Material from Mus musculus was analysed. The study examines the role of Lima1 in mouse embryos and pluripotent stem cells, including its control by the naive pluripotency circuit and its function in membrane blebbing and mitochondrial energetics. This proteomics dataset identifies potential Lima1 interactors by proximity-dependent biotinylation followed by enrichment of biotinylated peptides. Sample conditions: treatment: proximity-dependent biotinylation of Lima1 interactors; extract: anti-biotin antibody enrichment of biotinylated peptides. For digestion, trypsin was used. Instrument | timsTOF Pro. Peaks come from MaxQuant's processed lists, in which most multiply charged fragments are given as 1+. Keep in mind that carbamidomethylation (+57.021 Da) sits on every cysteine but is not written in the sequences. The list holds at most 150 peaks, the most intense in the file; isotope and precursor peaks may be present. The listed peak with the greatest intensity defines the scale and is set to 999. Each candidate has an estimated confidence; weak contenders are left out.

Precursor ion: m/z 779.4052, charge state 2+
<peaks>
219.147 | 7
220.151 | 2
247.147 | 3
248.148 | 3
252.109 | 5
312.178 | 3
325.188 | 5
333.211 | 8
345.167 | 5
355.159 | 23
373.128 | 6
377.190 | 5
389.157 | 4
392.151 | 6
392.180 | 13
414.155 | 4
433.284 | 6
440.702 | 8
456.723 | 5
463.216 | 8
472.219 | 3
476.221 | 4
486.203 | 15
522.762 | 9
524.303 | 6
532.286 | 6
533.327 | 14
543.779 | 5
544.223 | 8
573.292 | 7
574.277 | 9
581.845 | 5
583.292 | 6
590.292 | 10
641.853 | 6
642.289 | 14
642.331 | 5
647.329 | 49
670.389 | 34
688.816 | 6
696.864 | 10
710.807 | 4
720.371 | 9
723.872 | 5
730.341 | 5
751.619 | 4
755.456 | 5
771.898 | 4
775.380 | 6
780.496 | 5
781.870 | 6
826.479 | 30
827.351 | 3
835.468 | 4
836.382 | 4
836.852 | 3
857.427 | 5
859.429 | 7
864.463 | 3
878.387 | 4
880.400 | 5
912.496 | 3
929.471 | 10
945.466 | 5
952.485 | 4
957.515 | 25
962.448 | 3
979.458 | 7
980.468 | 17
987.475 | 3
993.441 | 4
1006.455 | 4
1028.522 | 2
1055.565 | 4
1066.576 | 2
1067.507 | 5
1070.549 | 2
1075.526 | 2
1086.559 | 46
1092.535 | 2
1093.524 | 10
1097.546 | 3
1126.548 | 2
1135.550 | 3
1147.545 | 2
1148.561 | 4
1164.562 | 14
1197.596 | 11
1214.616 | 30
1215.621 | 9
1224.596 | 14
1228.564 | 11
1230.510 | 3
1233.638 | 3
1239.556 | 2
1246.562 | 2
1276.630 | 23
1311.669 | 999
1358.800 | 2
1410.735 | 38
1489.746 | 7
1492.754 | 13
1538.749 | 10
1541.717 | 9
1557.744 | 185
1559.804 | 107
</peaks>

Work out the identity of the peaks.
a2 at 219.147, a2 13C at 220.151, b2 at 247.147, VPQ internal at 325.188, y3 at 333.211, PQE internal at 355.159, PQEM internal at 486.203, y5 at 533.327, y10(2+) at 543.779, PQEMGV internal at 642.289, y12-18(2+) at 647.329, y6 at 670.389, y13-18(2+) at 696.864, y8 at 826.479, y9 at 957.515, y10 at 1086.559, y11-17 at 1197.596, y11 at 1214.616, y11 13C at 1215.621, y12 at 1311.669, y13 at 1410.735

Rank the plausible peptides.
FVPQEMGVHTVSVK
Confidence: 99%

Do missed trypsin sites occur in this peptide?
None present.

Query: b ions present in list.
b2.

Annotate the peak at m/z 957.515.
The annotation at m/z 957.515 is y9, which stands for the last 9 residues (MGVHTVSVK), charge 1+.